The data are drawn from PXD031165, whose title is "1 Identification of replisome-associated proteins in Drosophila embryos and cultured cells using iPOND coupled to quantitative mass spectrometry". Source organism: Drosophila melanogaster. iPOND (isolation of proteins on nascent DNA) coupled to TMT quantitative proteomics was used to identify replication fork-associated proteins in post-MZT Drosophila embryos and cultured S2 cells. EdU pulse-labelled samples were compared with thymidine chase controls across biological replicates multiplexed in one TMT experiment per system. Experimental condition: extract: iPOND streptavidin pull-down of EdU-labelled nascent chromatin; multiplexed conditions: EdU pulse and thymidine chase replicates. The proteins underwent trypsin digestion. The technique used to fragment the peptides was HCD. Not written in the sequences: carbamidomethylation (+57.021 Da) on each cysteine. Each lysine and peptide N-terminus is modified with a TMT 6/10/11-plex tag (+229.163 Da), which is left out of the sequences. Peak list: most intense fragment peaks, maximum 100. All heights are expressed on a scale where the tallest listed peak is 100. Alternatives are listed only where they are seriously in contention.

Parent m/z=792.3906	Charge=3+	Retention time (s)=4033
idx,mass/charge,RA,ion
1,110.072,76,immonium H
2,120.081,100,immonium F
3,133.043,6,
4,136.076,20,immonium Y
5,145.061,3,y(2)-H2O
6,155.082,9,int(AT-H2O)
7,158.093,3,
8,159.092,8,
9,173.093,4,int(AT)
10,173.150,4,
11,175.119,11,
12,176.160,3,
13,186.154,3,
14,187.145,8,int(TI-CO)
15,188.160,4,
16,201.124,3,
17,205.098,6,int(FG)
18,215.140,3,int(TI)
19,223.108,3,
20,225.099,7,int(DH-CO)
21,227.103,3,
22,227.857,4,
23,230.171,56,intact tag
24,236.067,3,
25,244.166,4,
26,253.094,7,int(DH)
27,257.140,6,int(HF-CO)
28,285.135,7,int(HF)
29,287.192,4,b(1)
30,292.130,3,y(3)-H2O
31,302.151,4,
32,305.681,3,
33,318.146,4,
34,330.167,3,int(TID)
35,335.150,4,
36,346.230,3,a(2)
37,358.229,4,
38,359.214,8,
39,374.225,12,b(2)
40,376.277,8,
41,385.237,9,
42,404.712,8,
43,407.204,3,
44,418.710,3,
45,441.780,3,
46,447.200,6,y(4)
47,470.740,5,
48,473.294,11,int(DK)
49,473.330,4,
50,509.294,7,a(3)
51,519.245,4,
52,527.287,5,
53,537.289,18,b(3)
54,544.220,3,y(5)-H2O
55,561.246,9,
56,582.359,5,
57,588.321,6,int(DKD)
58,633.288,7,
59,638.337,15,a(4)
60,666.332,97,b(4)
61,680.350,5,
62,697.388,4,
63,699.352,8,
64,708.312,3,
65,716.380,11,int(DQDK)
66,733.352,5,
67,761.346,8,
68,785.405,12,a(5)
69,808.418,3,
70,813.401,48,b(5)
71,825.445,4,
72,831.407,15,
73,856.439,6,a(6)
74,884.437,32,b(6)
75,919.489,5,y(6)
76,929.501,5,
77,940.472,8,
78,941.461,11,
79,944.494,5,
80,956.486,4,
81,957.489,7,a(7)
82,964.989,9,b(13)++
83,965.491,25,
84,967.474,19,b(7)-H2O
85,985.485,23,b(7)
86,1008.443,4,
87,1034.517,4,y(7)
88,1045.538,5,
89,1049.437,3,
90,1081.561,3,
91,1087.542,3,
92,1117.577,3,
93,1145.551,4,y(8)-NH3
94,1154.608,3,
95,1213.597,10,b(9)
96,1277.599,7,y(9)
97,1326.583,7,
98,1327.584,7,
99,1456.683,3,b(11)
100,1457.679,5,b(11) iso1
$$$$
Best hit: GSYEFATIDQDKDHFGS
Match probability: 99%
Other contenders: -
Elemental formula: C100[13C]8H157N23[15N]2O35 | Monoisotopic mass: 2374.1483 Da | Error: +0.7 ppm | Explained intensity: 69% | Bonds covered: 12 of 16 | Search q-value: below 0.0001 | Source protein: ATP-binding cassette sub-family D member 3 (Abcd3, Q9VWC8) | Species: Drosophila melanogaster | Measured neutral mass: 2374.150 Da